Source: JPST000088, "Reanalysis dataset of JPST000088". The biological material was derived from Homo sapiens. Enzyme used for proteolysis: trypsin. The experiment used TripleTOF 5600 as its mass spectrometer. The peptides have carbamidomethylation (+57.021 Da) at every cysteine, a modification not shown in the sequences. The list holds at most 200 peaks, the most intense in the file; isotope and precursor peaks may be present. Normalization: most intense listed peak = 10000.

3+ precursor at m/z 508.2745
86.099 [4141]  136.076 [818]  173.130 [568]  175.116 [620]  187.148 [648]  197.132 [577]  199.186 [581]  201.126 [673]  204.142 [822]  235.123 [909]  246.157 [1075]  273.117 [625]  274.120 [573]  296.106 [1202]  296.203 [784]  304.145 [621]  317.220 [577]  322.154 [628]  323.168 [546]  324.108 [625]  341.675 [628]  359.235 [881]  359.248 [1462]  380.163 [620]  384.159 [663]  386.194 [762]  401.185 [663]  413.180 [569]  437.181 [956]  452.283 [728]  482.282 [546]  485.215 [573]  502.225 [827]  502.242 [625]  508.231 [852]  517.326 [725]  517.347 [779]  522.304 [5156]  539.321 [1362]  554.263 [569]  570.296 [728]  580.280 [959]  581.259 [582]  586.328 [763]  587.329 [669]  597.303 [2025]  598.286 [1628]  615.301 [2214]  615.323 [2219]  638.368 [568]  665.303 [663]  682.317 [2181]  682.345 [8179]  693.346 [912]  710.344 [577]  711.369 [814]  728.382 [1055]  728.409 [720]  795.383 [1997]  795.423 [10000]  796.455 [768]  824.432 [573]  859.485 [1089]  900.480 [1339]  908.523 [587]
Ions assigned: 175.116 = y(1), 246.157 = y(2), 359.235 = y(3), 522.304 = y(4), 682.345 = y(5), 341.675 = y(5)^2+, 795.423 = y(6), 615.301 = b(6), 728.382 = b(7), 665.303 = y(5)-NH3, 197.132 = b(2)-H2O, 597.303 = b(6)-H2O, 598.286 = b(6)-NH3, 711.369 = b(7)-NH3, 274.120 = internal LC, 86.099 = Imm-L/I, 136.076 = Imm-Y
Proposed peptide: ITQSNAILCYIAR
Posterior probability: 0.99
Mods: only the fixed ones | Intensity explained: 50% | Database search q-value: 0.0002 | Residues whose order the peaks leave open: I1-A6